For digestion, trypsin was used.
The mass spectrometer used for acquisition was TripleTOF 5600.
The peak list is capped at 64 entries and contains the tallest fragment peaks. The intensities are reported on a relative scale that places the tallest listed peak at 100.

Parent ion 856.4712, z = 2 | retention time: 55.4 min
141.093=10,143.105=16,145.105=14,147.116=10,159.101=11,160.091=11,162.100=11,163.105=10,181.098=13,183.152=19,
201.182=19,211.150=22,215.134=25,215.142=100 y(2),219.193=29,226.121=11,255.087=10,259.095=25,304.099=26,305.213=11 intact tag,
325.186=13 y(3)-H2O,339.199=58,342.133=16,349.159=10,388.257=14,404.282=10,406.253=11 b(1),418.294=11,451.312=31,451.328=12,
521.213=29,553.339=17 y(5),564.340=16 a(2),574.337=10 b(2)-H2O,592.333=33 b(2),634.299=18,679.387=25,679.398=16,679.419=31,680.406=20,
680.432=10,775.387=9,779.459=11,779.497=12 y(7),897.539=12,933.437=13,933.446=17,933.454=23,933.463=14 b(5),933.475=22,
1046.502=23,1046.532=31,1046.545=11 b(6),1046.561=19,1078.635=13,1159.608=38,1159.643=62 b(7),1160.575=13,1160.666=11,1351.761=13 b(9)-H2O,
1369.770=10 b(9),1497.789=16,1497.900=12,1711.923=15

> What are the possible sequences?
(itraq8)-TWPEDILPLQPV - high, 99%

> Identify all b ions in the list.
b1, b2, b5, b6, b7 and b9.

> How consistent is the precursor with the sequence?
The computed m/z is 856.4822; the error is therefore -12.9 ppm.